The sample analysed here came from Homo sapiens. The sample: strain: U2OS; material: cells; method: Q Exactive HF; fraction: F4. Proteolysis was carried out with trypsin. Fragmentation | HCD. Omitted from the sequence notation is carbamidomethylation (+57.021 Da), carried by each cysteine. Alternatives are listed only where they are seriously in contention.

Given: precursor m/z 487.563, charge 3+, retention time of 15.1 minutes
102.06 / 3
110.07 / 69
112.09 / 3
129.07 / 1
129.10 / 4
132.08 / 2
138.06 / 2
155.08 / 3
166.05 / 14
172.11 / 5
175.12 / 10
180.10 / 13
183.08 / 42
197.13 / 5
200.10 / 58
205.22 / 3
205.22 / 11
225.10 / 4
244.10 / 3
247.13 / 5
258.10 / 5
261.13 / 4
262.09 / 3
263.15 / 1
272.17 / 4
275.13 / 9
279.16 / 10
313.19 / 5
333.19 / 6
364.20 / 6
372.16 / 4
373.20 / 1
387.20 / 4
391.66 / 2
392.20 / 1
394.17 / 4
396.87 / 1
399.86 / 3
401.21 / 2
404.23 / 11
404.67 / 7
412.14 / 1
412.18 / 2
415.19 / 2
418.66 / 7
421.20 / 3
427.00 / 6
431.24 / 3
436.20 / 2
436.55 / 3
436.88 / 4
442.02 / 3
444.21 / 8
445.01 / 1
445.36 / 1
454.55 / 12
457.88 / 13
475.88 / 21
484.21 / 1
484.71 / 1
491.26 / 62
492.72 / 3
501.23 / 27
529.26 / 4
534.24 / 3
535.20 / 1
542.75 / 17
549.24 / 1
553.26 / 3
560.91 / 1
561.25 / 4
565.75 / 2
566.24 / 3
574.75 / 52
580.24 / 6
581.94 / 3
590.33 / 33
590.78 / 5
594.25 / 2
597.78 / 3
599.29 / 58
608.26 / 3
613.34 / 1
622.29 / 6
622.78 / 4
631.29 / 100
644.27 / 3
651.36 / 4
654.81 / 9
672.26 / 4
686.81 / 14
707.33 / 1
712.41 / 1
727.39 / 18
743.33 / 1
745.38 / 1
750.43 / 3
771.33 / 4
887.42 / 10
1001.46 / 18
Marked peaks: immonium H = 110.07; immonium R-NH3 = 112.09; int. AG = 129.07; a2 = 172.11; y1 = 175.12; b2-NH3 = 183.08; b2 = 200.10; int. LM[Oxidation] = 261.13; int. M[Oxidation]N = 262.09; b3 = 313.19; y3 = 333.19; y7++ = 364.20; y4-NH3 = 387.20; y4 = 404.23; int. NCH = 412.14; y11+++ = 421.20; y8++ = 444.21; y5 = 491.26; y9-NH3++ = 492.72; y9++ = 501.23; int. LM[Oxidation]NC = 535.20; y10-CH4SO++ = 542.75; y10-H2O++ = 565.75; y10-NH3++ = 566.24; y10++ = 574.75; y6 = 590.33; y11-CH4SO++ = 599.29; y11-H2O++ = 622.29; y11-NH3++ = 622.78; y11++ = 631.29; y12-NH3++ = 686.81; y7 = 727.39; y8 = 887.42; y9 = 1001.46
Top hit: AQLM[Oxidation]NCHVSAGTR
Estimated confidence: very strong, 99%
Molecular formula: C57H97N21O20S2
Calculated monoisotopic mass: 1459.6660 Da
Matched intensity: 70%
Observed mass: 1459.667 Da